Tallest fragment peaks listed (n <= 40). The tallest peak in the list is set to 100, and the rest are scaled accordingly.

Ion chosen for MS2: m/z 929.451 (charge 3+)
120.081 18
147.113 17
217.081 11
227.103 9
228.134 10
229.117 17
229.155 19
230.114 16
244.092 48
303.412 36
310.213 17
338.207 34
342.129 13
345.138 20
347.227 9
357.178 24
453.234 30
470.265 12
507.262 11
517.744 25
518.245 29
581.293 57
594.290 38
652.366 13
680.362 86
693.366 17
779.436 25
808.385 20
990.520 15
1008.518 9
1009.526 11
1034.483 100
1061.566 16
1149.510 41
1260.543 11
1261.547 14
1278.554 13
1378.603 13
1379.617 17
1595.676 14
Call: [-17.0265]-QLIDQVVQTALSETQDPEDVSC[+57.0215]TVK
Probability: 99%
Chemical formula: C117H192N30O46S; Calculated mass: 2785.3328 Da; Matched intensity: 88%; Cleavages seen: 14 of 24; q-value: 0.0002; Source protein: Clathrin heavy chain (CLTC, A0A2B4RPA9); Residues: 878-902; Stretches of unproven order: Q1-I3, Q8-E13, T14-Q15, P17-E18, T23-V24
Labelled peaks: y9 = 1034.483, b6 = 680.362, b5 = 581.293, internal DQ = 244.092, y10 = 1149.510, y5 = 594.290, b3 = 338.207, b4 = 453.234, y9²⁺ isotope = 518.245, b7 = 779.436, y9²⁺ = 517.744, internal IDQ = 357.178, y7 = 808.385, internal TQD = 345.138, y2-NH3 = 229.155, y1 = 147.113, a3 = 310.213, y6 = 693.366, internal ID = 229.117, y12 isotope = 1379.617, internal QT = 230.114, b10-H2O = 1061.566, b9-H2O = 990.520, y11-NH3 isotope = 1261.547, internal DPE = 342.129, a6 = 652.366, y12 = 1378.603, y11-NH3 = 1260.543, internal SE = 217.081, y4 = 507.262, internal QV = 228.134, internal PE = 227.103, y3 = 347.227

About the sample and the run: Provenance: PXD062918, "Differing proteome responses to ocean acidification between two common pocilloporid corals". Organism: Stylophora pistillata. Tissue lysed in 5% SDS buffer with grinding and sonication, reduced (DTT), alkylated (IAA), ethanol-precipitated, digested with trypsin, C18 SPE desalted; label-free LC-MS/MS on Q Exactive HF (P. damicornis) and Orbitrap Fusion Lumos. Sample details: material: whole body tissue; treatment: seawater pCO2 ~480 ppm (control); time: 62 days; medium: seawater at 28 C; method: Q Exactive HF, label-free. Digestion was done with trypsin. Frag. method: HCD.